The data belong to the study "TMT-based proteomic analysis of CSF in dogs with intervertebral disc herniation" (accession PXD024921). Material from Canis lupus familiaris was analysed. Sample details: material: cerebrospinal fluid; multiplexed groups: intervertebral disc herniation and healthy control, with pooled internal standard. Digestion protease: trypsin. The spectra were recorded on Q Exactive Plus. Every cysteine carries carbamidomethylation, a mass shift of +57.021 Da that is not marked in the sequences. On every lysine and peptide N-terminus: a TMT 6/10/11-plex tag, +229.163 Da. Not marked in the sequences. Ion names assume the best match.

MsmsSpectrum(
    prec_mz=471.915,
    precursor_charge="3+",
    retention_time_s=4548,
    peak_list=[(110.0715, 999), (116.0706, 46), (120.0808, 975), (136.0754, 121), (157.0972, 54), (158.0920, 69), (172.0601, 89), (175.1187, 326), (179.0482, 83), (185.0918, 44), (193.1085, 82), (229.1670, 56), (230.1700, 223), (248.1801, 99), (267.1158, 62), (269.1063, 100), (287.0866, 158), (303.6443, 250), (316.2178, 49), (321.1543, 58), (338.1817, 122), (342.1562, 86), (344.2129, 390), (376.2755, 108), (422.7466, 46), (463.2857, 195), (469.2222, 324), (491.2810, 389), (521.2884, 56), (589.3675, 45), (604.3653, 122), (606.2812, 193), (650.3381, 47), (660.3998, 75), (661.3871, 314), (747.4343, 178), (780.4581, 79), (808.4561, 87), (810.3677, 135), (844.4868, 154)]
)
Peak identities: 175.1187 y1 +R, 338.1817 y2 +Y, 469.2222 y3 +M, 606.2812 y4 +H, 303.6443 y4++, 810.3677 y6 +GF, 344.2129 b1 +N, 491.2810 b2 +F, 604.3653 b3 +L, 661.3871 b4 +G, 808.4561 b5 +F, 158.0920 y1-NH3, 321.1543 y2-NH3, 316.2178 a1, 463.2857 a2, 780.4581 a5, 269.1063 internal HM, 342.1562 internal GFH, 110.0715 imm. H, 120.0808 imm. F, 136.0754 imm. Y, 230.1700 intact tag
Potential peptides: {"NFLGFHMYR": "99%"}
Modified residues: only the fixed ones
Chemical formula: C64[13C]4H97N16[15N]O14S
Explained intensity: 79%
Cleavages seen: 8 of 8
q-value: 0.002
Termini: one end was not made by the enzyme
Stretches of unproven order: none